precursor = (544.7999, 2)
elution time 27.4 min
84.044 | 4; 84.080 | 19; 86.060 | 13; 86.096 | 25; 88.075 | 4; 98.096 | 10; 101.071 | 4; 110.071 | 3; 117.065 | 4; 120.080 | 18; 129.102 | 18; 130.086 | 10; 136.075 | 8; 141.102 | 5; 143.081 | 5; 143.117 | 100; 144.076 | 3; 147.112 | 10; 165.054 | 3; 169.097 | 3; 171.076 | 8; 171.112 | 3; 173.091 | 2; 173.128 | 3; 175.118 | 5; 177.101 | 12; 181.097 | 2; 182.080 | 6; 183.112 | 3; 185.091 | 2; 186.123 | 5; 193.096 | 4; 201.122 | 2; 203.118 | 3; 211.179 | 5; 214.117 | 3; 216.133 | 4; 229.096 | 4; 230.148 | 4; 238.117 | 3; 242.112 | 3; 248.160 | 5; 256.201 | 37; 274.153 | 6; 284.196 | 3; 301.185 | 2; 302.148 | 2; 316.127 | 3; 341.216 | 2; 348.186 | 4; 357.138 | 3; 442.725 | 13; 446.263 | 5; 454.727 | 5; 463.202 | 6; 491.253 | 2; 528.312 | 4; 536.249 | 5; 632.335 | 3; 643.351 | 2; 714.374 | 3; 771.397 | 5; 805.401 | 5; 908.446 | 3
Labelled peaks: 143.117 [a(1)]; 256.201 [a(2)]; 86.096 [imm. L/I]; 84.080 [imm. K-NH3]; 129.102 [y(1)-H2O]; 147.112 [y(1)]; 130.086 [y(1)-NH3]; 805.401 [y(8)]; 216.133 [y(2)-H2O]; 348.186 [y(3)]; 171.112 [b(1)]; 284.196 [b(2)]; 341.216 [b(3)]; 173.091 [AT internal]
Ranked matches:
#1 [+57.0215]-ILGATIDNSK | 0.35
#2 anything else | 0.65

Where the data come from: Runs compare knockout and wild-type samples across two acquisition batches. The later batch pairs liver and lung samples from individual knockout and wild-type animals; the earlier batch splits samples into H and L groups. The sample was digested using trypsin. Fragmentation used: HCD.